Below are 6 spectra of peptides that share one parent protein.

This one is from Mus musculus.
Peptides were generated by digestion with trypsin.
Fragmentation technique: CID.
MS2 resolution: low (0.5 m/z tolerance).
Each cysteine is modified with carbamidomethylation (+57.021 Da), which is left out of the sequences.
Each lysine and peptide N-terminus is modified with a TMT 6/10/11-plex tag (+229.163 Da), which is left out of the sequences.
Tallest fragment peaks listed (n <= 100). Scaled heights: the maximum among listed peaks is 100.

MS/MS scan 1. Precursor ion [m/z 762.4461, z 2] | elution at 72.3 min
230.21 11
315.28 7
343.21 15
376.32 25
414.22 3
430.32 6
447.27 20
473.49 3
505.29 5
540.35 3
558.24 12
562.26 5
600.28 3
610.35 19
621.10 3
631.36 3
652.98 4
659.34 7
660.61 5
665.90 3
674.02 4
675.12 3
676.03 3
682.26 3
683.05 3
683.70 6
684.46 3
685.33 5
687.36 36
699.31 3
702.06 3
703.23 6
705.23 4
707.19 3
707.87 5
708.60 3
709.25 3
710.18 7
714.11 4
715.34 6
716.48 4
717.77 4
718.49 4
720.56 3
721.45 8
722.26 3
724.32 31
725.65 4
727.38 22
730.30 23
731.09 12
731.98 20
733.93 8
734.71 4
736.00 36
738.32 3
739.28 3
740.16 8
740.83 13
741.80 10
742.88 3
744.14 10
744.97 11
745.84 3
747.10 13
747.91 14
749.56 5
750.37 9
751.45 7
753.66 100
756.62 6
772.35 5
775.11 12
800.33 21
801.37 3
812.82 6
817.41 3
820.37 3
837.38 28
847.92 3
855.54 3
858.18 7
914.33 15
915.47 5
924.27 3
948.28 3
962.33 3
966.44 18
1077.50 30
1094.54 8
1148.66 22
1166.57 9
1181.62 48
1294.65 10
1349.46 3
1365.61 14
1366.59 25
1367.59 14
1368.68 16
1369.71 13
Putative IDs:
1. LSQEINYAK [confident]
Peak assignments: a1 315.28, b1 343.21, y1 376.32, y2 447.27, b3-H2O 540.35, b3 558.24, y3 610.35, b4 687.36, y4 724.32, precursor-H2O^2 753.66, b5 800.33, b5 M+1 801.37, y5-NH3 820.37, y5 837.38, b6 914.33, b6 M+1 915.47, y6 966.44, b7 1077.50, y7 1094.54, b8 1148.66, y8 1181.62

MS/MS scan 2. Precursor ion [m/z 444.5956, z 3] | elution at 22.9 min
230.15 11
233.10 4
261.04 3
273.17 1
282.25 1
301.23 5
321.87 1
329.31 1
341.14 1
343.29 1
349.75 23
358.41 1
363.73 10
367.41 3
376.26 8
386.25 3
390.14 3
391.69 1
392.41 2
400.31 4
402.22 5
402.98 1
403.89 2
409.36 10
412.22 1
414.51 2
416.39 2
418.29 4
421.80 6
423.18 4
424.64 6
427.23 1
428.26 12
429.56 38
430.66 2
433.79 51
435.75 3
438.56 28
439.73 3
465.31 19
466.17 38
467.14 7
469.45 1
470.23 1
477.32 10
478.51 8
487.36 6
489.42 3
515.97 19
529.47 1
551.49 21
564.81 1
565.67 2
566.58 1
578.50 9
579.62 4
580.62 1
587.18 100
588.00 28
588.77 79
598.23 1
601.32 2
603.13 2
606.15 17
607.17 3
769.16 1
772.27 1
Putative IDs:
1. VHPYETK [confident]
Peak assignments: a1 301.23, b4^2 363.73, y1 376.26, b5^2 428.26, y5^2 433.79, precursor-H2O^3 438.56, b2 466.17, b2 M+1 467.14, y2 477.32, y3 606.15, y3 M+1 607.17

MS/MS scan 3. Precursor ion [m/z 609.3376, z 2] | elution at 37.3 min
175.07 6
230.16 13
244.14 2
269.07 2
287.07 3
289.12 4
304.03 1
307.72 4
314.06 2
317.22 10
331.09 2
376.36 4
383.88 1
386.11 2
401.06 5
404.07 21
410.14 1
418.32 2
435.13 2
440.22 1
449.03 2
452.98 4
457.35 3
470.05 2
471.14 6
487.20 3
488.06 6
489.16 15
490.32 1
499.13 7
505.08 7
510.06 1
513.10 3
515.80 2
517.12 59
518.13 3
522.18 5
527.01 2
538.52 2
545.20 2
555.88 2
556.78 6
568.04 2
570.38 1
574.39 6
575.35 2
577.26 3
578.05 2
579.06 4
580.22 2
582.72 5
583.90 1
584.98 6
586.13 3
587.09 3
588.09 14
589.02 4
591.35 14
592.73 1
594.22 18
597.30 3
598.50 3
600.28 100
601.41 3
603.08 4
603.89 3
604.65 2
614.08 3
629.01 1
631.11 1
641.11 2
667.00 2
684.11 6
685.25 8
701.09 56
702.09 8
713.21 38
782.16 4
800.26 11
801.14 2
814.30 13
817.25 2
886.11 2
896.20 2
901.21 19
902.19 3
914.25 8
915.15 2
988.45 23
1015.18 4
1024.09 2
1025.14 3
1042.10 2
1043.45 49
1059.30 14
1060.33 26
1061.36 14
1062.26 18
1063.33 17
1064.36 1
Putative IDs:
1. SSLPVSNER [confident]
Peak assignments: y1 175.07, a1 289.12, b1 317.22, b2-H2O 386.11, y3-NH3 401.06, b2 404.07, y4-NH3 488.06, a3 489.16, b3-H2O 499.13, y4 505.08, b3 517.12, b3 M+1 518.13, y5-NH3 587.09, precursor-H2O^2 600.28, b4 614.08, y6-NH3 684.11, y6 701.09, y6 M+1 702.09, b5 713.21, b6 800.26, b6 M+1 801.14, y7 814.30, y8 901.21, y8 M+1 902.19, b7 914.25, b7 M+1 915.15, b8 1043.45

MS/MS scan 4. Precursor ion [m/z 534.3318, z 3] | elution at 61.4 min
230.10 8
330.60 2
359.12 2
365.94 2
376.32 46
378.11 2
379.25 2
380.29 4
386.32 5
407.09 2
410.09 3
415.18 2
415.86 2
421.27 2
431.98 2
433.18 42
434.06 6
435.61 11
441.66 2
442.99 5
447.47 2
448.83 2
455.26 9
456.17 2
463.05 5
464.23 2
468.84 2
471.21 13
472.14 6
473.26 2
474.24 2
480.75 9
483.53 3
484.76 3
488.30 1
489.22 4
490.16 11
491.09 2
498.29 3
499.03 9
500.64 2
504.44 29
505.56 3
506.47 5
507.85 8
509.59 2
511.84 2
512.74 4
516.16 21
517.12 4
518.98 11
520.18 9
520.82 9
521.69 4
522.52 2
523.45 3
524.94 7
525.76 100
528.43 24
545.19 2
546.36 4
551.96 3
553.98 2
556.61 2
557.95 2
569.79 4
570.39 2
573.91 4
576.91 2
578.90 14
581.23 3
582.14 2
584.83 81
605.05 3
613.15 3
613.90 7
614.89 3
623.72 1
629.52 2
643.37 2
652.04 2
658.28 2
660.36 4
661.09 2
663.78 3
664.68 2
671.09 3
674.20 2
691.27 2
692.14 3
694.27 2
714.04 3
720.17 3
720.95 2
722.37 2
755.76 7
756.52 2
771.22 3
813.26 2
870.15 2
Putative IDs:
1. SNNLIVANLGK [confident]
Peak assignments: y1 376.32, y2 433.18, y2 M+1 434.06, b6^2 435.61, b7^2 471.21, y3 546.36, b9^2 584.83, b4 658.28, y4 660.36

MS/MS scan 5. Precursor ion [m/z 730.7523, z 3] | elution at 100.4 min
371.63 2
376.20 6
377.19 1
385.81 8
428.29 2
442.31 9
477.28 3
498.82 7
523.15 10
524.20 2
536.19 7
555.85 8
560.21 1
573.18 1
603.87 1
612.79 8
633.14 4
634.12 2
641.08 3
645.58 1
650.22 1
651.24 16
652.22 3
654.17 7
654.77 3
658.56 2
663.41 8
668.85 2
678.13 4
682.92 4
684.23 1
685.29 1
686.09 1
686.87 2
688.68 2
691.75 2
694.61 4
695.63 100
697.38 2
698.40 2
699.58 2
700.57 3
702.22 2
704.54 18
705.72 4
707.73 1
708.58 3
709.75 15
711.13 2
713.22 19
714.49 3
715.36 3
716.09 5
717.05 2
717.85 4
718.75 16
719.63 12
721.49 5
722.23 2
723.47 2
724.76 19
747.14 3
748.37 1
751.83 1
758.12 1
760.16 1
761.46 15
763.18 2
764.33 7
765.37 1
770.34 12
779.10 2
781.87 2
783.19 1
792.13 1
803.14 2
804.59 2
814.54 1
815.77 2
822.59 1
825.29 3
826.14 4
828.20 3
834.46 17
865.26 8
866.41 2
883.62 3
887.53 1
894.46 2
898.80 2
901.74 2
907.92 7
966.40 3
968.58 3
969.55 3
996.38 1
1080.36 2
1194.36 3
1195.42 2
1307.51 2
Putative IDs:
1. GQAFHILNNTTIQFK [confident]
Peak assignments: y1 376.20, y1 M+1 377.19, b6^2 442.31, b7^2 498.82, y2 523.15, y2 M+1 524.20, b8^2 555.85, b9^2 612.79, b4 633.14, b4 M+1 634.12, y3 651.24, y3 M+1 652.22, b10^2 663.41, precursor-H2O^3 724.76, b12-H2O^2 761.46, y4 764.33, y4 M+1 765.37, b5 or b12^2 770.34, b13^2 834.46, y5 or b6-H2O 865.26, b14^2 907.92, y6 966.40, y7 1080.36

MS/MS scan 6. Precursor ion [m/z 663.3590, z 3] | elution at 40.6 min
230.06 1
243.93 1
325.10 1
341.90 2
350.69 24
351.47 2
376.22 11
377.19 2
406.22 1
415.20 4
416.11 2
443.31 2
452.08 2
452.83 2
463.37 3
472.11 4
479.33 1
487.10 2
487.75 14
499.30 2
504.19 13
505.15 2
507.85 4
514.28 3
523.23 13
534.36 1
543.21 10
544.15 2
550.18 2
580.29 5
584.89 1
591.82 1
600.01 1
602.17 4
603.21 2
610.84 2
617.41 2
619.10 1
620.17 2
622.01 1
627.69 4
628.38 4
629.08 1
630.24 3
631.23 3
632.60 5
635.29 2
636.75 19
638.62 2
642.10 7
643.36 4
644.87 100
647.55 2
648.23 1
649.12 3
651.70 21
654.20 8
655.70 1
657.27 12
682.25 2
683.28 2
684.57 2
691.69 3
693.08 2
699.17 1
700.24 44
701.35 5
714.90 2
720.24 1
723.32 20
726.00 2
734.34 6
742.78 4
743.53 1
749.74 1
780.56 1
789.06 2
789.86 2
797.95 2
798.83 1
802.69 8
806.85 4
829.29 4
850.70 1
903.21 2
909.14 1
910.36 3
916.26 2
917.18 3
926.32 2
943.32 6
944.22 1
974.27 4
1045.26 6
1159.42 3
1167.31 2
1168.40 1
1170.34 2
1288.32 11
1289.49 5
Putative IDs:
1. NVSMQNAANEPVQK [confident]
Peak assignments: y4^2 350.69, y1 376.22, y1 M+1 377.19, y6^2 472.11, b7^2 487.75, y2 504.19, y2 M+1 505.15, y7^2 507.85, b8^2 523.23, y8^2 543.21, b9^2 580.29, b10^2 644.87, precursor-H2O^3 657.27, y4 700.24, y4 M+1 701.35, b12^2 742.78, b5 789.06, b13^2 806.85, y5 829.29, b6 903.21, y6 943.32, y6 M+1 944.22, b7 974.27, b8 1045.26, b9 1159.42, b10 1288.32, b10 M+1 1289.49

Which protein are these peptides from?
Vacuolar protein sorting 13D (Vps13d, B1ART2).